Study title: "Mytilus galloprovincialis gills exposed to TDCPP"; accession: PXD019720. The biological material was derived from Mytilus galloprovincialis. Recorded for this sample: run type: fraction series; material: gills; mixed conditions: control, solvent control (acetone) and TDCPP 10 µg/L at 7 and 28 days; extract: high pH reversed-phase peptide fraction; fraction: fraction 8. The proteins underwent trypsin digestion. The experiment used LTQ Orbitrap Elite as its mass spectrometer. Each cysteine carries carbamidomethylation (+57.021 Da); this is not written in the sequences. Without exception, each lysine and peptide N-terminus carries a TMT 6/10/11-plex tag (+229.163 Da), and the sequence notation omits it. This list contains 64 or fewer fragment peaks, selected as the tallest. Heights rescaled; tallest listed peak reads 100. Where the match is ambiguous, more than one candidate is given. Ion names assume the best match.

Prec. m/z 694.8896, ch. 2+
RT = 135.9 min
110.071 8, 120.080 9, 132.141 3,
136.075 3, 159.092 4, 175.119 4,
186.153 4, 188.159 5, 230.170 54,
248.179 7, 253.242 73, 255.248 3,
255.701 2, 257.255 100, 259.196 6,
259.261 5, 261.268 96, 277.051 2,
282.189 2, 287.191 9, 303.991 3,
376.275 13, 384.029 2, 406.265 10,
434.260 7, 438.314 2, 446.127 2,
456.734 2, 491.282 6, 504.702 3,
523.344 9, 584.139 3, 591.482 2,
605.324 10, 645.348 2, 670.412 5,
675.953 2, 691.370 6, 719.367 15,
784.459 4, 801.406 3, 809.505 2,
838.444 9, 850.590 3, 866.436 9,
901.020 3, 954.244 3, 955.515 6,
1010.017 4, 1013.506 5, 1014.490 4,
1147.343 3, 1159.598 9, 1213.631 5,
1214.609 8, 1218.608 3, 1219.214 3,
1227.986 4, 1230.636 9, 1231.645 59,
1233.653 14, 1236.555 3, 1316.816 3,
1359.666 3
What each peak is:
ion	m/z
y1 +K	376.275
y2 +F	523.344
y3 +F	670.412
y4 +N	784.459
y6 +GN	955.515
b1 +G	287.191
b2 +F	434.260
b3 +G	491.282
b4 +N	605.324
b5 +N	719.367
b6 +F	866.436
b7 +F	1013.506
a1	259.196
a2	406.265
a5	691.370
a6	838.444
immonium F	120.080
intact tag	230.170
Suggested sequence: GFGNNFFK (0.99)
Modifications: only the fixed ones
Chemical formula: C61[13C]8H99N13[15N]2O15
Bond coverage: 7 of 7
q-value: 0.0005
Protein: peptidylprolyl isomerase (MGAL_10B030930, A0A8B6EEC5)
Residues: 300-307
Protein's organism: Mytilus galloprovincialis